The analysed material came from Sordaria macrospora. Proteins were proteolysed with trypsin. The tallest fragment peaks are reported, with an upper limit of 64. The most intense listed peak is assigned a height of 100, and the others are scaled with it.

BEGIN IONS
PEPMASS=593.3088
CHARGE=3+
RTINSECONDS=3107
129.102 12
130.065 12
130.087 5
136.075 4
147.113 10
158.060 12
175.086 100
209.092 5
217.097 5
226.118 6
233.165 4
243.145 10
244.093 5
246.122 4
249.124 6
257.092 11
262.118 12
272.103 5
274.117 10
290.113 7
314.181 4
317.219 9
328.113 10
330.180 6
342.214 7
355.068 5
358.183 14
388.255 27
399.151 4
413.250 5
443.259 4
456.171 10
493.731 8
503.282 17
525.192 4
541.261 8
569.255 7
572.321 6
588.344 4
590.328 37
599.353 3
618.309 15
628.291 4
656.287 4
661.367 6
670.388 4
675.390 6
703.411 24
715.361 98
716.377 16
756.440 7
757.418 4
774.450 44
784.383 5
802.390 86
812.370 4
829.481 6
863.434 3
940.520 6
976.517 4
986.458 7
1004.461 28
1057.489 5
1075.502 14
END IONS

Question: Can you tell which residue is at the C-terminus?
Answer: Lysine, K.

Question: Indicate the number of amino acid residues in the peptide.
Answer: 16 residues in total.

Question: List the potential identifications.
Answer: NKVTFIAW(ox)SPDDAGIK
Confidence: 90%
Competing matches: none

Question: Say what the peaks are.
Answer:
mz,ion
147.11,y1
317.22,y3
388.26,y4
503.28,y5
618.31,y6
715.36,y7
358.18,y7 2+
802.39,y8
1004.46,y9
1075.50,y10
243.15,b2
342.21,b3
443.26,b4
590.33,b5
703.41,b6
774.45,b7
976.52,b8
129.10,y1-H2O
130.09,y1-NH3
784.38,y8-H2O
986.46,y9-H2O
493.73,y9-H2O 2+
1057.49,y10-H2O
226.12,b2-NH3
572.32,b5-H2O
756.44,b7-H2O
757.42,b7-NH3
244.09,int DAG
246.12,int AW(ox)-CO
249.12,int TF
262.12,int W(ox)S-CO
272.10,int W(ox)S-H2O
274.12,int AW(ox)
290.11,int W(ox)S
328.11,int PDD
399.15,int PDDA
456.17,int PDDAG
569.26,int PDDAGI